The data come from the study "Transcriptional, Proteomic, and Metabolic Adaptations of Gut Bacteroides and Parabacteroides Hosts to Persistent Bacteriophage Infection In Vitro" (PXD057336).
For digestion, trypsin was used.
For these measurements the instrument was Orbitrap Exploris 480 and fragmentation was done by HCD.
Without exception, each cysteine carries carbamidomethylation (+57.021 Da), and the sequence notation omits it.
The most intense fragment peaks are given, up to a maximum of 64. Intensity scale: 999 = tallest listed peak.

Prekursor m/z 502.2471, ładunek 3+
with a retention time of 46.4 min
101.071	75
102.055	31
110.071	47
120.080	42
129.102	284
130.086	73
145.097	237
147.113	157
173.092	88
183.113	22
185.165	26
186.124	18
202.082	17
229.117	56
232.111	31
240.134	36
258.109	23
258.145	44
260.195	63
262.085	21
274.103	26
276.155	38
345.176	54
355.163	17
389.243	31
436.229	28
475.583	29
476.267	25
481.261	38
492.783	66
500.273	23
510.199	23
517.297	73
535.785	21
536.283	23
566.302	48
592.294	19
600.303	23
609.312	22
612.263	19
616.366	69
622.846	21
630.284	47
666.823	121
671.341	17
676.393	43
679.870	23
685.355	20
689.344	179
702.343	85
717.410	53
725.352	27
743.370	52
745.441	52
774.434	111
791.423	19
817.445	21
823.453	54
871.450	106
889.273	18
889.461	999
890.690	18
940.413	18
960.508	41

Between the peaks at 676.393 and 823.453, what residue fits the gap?
Gap: 147.060 | Match: phenylalanine (F) | Residue mass: 147.068

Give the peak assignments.
101.071: imm Q
102.055: imm E
110.071: imm H
120.080: imm F
129.102: y1-H2O
130.086: y1-NH3
145.097: a2
147.113: y1
173.092: b2
258.145: y2-H2O
276.155: y2
476.267: y4
535.785: y9-H2O++
536.283: y9-NH3++
600.303: y10-H2O++
609.312: y10++
666.823: y11++
676.393: y6
702.343: y12++
823.453: y7
960.508: y8

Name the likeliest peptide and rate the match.
  TADEQHFTVTVEK (prob. 99%)

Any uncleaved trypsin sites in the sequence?
None present.

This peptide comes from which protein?
Ribosome maturation factor RimP (rimP, A0A3E4IQB2, Bacteroides intestinalis), residues 109 to 121.

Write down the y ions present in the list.
y1, y2, y4, y6, y7, y8, y10, y11 and y12.

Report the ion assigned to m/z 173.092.
The ion b2 gives the peak at m/z 173.092; it corresponds to the first 2 residues (TA), charge 1+.